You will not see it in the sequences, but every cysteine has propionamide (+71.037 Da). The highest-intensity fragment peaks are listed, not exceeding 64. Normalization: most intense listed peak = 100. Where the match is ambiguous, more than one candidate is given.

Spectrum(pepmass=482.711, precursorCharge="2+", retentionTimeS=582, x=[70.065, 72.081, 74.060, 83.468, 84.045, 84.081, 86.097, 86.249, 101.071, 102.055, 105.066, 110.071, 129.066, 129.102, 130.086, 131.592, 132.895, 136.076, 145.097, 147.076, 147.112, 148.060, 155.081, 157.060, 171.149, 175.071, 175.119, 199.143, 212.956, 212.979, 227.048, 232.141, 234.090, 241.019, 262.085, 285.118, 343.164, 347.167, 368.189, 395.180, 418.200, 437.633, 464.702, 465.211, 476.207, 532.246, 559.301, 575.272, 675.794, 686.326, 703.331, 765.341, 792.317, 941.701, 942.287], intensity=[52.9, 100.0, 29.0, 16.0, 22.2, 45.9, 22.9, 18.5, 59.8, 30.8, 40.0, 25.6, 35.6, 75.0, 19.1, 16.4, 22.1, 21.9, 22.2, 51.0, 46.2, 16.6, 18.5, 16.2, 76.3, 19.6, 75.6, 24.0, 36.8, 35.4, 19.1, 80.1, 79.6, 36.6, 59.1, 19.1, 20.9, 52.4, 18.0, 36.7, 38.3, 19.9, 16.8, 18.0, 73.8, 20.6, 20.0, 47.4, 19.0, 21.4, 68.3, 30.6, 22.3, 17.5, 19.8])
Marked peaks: 72.081 is V immonium; 84.045 is E-H2O immonium; 101.071 is Q immonium; 102.055 is E immonium; 175.119 is y1+; 232.141 is y2+; 234.090 is a2+; 262.085 is b2+; 343.164 is y6-H2O++; 347.167 is y3+; 476.207 is y4+; 575.272 is y5+; 703.331 is y6+
Potential peptides: {"SCQVEN[Deamidated]GR": 0.99}
Modified residues: deamidation on N6 | Matched intensity: 39% | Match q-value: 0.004 | Residues whose order the peaks leave open: S1-C2

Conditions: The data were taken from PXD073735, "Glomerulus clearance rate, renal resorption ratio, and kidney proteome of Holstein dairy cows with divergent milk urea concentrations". Species: Bos taurus. Experimental condition: strain: German Holstein; material: kidney cortex and medulla; medium: total mixed ration, 15% crude protein. Proteolysis was carried out with trypsin. Instrument of acquisition: Q Exactive HF.